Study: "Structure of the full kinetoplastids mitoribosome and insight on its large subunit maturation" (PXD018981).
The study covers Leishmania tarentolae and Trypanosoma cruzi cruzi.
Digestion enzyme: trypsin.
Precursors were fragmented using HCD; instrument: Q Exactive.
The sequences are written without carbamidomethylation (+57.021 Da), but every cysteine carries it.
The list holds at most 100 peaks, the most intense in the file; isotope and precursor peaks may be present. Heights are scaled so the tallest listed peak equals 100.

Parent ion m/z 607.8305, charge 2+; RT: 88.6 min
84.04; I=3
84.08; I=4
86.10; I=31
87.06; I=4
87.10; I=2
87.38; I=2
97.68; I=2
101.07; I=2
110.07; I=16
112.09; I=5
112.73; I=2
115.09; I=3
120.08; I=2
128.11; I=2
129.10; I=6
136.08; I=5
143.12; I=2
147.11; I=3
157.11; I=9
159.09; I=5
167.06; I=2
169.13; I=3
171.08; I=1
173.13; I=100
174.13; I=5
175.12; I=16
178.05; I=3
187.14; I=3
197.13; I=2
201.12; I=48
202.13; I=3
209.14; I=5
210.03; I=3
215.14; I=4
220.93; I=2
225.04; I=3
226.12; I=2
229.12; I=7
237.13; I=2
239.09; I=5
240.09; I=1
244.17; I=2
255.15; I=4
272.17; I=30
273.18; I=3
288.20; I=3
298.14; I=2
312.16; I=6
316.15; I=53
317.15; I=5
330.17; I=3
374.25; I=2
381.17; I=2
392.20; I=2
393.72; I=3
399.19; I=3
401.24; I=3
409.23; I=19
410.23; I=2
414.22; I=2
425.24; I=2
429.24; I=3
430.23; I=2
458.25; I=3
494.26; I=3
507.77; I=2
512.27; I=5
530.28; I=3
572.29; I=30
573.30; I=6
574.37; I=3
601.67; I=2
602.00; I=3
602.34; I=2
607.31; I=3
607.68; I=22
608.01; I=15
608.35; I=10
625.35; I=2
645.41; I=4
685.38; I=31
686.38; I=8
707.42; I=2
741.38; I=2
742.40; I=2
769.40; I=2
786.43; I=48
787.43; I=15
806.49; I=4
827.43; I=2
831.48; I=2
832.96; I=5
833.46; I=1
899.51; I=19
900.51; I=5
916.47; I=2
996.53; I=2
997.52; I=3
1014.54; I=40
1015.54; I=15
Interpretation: SLDLTLYHPR (confidence 99%)
Modified residues: none
Elemental formula: C55H87N15O16
Matched intensity: 78%
Bond coverage: 8 of 9
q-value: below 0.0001
Protein: Uncharacterized protein (LtaPh_1310700, A0A640KGW1)
Residues: 368-377
Organism: Leishmania tarentolae
Precursor neutral mass: 1213.646 Da
Stretches of unproven order: S1-L2
Assignments: imm L/I (86.10), imm L/I M+1 (87.10), imm H (110.07), imm R-17 (112.09), imm Y (136.08), y1-18 (157.11), a2 (173.13), a2 M+1 (174.13), y1 (175.12), int LT-28 (187.14), int LT-18 (197.13), b2 (201.12), b2 M+1 (202.13), int LT (215.14), int LD (229.12), y2-17 (255.15), y2 (272.17), y2 M+1 (273.18), b3-18 (298.14), int DLT-18 (312.16), b3 (316.15), b3 M+1 (317.15), int DLT (330.17), y3-17 (392.20), y6(2+) (393.72), a4 (401.24), y3 (409.23), y3 M+1 (410.23), b4 (429.24), y8(2+) (507.77), b5-18 (512.27), b5 (530.28), y4 (572.29), y4 M+1 (573.30), b6-18 (625.35), y5 (685.38), y5 M+1 (686.38), y6-17 (769.40), y6 (786.43), y6 M+1 (787.43), y7 (899.51), y7 M+1 (900.51), y8-18 (996.53), y8-17 (997.52), y8 (1014.54), y8 M+1 (1015.54)
Likely co-fragmented peptide: RPPVLGSVVGTGSRPWR [z=3] - y3 (458.25), b7 (707.42), b8 (806.49), y8 (916.47)